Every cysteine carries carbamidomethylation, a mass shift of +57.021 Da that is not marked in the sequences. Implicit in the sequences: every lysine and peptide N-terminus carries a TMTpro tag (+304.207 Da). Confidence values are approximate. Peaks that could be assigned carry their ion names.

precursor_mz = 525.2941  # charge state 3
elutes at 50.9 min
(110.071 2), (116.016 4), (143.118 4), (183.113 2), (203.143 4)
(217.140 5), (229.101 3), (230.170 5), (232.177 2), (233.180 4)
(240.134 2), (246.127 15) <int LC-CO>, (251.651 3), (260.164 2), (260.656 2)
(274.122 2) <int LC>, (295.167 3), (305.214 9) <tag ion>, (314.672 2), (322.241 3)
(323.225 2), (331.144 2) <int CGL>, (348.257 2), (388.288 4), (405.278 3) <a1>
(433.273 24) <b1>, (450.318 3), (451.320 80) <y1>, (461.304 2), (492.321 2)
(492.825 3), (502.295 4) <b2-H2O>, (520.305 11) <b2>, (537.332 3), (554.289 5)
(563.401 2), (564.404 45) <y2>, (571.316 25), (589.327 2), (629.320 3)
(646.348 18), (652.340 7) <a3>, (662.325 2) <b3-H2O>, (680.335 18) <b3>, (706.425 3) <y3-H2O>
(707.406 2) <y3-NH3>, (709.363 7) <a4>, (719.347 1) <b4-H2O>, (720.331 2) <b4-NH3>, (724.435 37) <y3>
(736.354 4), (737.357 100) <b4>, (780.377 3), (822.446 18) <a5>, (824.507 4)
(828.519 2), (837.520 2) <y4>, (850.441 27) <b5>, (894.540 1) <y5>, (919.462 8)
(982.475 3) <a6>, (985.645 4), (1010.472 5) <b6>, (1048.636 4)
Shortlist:
* QSCGLCLK [99%]
Modifications: only the fixed ones | Formula: C54[13C]14H118N14[15N]4O19S2 | Calculated monoisotopic mass: 1572.8613 Da | Precursor mass error: -0.5 ppm | Protein: Plexin-A1 (Plxna1, A0A8I6AGW9) | Location: 913-920 | Species: Rattus norvegicus | Precursor neutral mass: 1572.860 Da | Order not fixed by the main ion series: none

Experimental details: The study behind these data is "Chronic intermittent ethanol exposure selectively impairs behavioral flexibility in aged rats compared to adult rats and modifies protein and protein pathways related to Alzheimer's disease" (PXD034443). Source species: Rattus norvegicus. The sample: material: hippocampus; time: aged (70 weeks old at start); tmt mix: ethanol gavage and water gavage rats; fraction: 10. The digest was prepared with trypsin. Spectra from Q Exactive HF.